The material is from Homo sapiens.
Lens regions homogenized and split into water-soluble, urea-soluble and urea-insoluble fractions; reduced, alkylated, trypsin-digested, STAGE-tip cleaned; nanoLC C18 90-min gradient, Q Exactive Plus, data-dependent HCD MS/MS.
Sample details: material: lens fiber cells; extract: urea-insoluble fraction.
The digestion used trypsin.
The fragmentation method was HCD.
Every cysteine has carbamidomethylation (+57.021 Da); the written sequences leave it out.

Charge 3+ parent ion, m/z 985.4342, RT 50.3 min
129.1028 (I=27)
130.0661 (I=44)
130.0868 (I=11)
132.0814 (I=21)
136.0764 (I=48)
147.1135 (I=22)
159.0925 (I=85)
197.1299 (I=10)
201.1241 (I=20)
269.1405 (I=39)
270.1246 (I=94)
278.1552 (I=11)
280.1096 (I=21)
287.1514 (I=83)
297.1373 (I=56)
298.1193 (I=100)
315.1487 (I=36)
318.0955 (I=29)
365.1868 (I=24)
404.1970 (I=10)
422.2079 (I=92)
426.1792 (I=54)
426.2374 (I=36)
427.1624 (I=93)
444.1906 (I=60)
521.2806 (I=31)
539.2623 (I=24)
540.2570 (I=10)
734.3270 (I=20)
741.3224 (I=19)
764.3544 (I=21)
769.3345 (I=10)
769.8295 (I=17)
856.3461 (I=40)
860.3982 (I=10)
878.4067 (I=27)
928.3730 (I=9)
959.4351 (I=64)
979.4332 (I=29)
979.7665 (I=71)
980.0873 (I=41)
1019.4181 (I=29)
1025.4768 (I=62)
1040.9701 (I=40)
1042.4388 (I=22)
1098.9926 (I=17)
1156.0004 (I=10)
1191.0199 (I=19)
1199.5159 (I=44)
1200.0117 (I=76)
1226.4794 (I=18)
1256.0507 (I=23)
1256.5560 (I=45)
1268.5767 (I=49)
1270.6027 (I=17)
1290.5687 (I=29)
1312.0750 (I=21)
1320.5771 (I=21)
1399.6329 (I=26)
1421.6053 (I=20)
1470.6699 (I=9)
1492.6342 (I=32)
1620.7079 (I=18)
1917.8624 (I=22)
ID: none found